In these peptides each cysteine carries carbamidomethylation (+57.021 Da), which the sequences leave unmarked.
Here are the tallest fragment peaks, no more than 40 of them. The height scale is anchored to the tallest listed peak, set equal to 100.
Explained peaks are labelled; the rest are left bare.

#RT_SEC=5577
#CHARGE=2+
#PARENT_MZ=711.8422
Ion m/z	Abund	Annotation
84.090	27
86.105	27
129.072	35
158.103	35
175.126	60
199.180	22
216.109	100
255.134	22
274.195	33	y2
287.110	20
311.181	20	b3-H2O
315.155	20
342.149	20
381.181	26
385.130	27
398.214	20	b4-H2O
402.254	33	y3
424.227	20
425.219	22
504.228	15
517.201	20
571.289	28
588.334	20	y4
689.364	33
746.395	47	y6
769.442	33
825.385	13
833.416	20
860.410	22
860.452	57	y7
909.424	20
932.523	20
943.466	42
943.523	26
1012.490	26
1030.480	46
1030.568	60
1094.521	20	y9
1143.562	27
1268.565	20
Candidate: TNLSM[Oxidation]NGTWQVR
Confidence: 90%
Elemental formula: C59H95N19O20S; Explained intensity: 21%; Cleavages seen: 6 of 11; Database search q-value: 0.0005; Residues the ladder does not order: T1-L3, S4-M5, G7-T8, V11-R12

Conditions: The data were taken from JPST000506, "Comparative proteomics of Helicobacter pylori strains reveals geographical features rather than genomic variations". Sample conditions: organism: Helicobacter pylori. Protease for the digest: trypsin.